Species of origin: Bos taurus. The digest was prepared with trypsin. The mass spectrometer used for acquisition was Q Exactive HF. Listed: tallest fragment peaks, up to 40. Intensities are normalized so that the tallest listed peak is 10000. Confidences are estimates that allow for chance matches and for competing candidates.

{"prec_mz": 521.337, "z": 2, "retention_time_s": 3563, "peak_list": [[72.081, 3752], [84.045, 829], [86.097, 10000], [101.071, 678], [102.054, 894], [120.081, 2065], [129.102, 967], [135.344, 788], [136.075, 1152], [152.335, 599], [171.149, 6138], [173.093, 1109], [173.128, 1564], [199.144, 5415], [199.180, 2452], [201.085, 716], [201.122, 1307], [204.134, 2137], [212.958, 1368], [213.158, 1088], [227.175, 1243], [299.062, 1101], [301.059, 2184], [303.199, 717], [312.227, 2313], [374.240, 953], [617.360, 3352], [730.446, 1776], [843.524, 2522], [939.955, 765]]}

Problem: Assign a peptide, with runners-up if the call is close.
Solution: VVLLGSVAVGK [0.99]

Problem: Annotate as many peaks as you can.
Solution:
ion	m/z
y2	204.134
y3	303.199
y4	374.240
y7	617.360
y8	730.446
y9	843.524
b2	199.144
b3	312.227
y1-18	129.102
a2	171.149
internal LL-28	199.180
internal VL	213.158
internal LL	227.175
immonium V	72.081
immonium L/I	86.097

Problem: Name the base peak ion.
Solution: The peak at m/z 86.097 is the ion immonium L/I, which here means the immonium ion of leucine or isoleucine.

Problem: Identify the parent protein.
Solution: Uncharacterized protein (A0AAA9T323), residues 208 to 218 (shared; other genes: 1).